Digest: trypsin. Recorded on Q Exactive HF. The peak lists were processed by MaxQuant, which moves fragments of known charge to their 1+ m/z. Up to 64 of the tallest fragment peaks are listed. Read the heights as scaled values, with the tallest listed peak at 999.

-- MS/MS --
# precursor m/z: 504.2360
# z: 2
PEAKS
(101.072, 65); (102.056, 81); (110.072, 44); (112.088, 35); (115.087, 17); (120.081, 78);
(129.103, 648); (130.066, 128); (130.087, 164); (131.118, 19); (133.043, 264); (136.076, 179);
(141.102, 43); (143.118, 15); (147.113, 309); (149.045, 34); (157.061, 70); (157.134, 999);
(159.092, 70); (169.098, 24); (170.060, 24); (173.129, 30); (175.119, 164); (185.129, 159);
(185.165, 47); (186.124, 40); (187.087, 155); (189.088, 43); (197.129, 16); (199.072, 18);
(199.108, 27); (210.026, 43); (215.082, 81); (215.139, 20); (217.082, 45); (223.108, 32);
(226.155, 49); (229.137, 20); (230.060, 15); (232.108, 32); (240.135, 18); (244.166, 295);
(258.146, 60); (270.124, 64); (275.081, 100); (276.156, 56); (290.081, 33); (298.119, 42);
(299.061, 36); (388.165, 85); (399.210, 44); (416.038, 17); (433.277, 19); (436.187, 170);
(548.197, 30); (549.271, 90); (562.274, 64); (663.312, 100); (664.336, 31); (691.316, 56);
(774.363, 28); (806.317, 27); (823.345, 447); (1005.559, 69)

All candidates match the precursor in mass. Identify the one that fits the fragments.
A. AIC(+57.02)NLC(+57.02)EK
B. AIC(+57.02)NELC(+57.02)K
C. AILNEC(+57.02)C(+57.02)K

A, namely AIC(+57.02)NLC(+57.02)EK. b and y ions matched: 7 for A, 5 for B and 3 for C.

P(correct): 99%
Assignments:
  147.113 y1
  276.156 y2
  436.187 y3
  549.271 y4
  663.312 y5
  823.345 y6
  185.129 b2
  129.103 y1-H2O
  130.087 y1-NH3
  258.146 y2-H2O
  806.317 y6-NH3
  157.134 a2
  275.081 internal-C(+57.02)N
  290.081 internal-C(+57.02)E
  388.165 internal-IC(+57.02)N
  548.197 internal-C(+57.02)NLC(+57.02)
  102.056 immonium E
  133.043 immonium C(cam)